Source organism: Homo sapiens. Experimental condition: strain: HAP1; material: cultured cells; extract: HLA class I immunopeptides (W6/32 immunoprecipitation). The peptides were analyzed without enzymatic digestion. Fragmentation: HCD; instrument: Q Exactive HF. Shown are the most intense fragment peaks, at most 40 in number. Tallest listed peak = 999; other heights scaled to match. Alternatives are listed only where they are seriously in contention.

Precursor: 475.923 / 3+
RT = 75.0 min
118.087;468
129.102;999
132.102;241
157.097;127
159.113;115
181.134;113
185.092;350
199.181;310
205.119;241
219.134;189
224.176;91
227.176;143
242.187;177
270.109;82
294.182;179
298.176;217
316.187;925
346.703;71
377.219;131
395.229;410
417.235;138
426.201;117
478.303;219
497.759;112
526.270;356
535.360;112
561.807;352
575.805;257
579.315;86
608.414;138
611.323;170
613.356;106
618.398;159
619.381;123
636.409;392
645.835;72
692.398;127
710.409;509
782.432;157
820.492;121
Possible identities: {"LLFDRHPDGVASV": 0.99}
Mods: none
Intensity explained: 25%
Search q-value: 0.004
Protein match: 17S U2 SnRNP complex component HTATSF1 (HTATSF1, O43719)
Position in protein: 305-317
Peaks accounted for:
118.09	y1
199.18	a2
205.12	y2
227.18	b2
270.11	PDG internal
497.76	b8(2+)
526.27	b9(2+)
575.81	b10(2+)
611.32	b11(2+)
645.84	b12-H2O(2+)
782.43	b6
Apparently also in the isolation window: KIPPVTPSI/2 at m/z 476.30, with y1 132.10, y2 219.13, b2 242.19, y3 316.19, y4 417.24, b5 535.36, y6 613.36, b6 636.41, y7 710.41, b8 820.49